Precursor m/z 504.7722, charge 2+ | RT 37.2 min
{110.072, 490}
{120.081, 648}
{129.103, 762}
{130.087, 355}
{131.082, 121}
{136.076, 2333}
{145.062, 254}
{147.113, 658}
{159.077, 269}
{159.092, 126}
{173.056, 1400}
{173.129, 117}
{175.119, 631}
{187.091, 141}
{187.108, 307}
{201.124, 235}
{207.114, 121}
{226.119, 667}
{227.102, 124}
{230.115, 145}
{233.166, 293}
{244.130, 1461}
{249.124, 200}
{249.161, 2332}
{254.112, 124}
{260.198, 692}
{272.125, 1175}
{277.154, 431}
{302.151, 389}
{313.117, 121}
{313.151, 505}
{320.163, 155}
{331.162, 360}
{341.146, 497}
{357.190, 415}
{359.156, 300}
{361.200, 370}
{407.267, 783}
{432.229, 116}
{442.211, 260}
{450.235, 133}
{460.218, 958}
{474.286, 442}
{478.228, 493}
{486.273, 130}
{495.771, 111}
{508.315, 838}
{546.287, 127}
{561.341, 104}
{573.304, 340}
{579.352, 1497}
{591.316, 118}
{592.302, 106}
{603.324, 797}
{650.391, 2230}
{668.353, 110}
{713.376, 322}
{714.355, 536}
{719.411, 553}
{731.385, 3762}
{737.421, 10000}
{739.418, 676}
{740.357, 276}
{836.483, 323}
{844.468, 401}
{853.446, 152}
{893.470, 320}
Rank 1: DGVSAATFLK (near certain, 99%)
Theoretical neutral mass: 1007.5288 Da
Error: +1.1 ppm
Explained intensity: 57%
Cleavages seen: 8 of 9
Order not fixed by the main ion series: D1-G2
Interpreted peaks: 737.421 (y_7); 650.391 (y_6); 579.352 (y_5); 244.130 (a_3); 173.056 (b_2); 272.125 (b_3); 508.315 (y_4); 407.267 (y_3); 129.103 (y_1-H2O); 260.198 (y_2); 147.113 (y_1); 120.081 (Imm-F); 719.411 (y_7-H2O); 341.146 (b_4-H2O); 302.151 (int ATF-H2O); 331.162 (a_4); 130.087 (y_1-NH3); 836.483 (y_8); 187.108 (int VS); 359.156 (b_4); 159.077 (int SA); 145.062 (a_2); 249.124 (int TF); 320.163 (int ATF); 230.115 (int SAA); 254.112 (b_3-H2O); 131.082 (int SA-CO); 495.771 (prec-H2O^2); 561.341 (y_5-H2O)

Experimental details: The sample comes from Homo sapiens. Spectra were acquired by HCD fragmentation.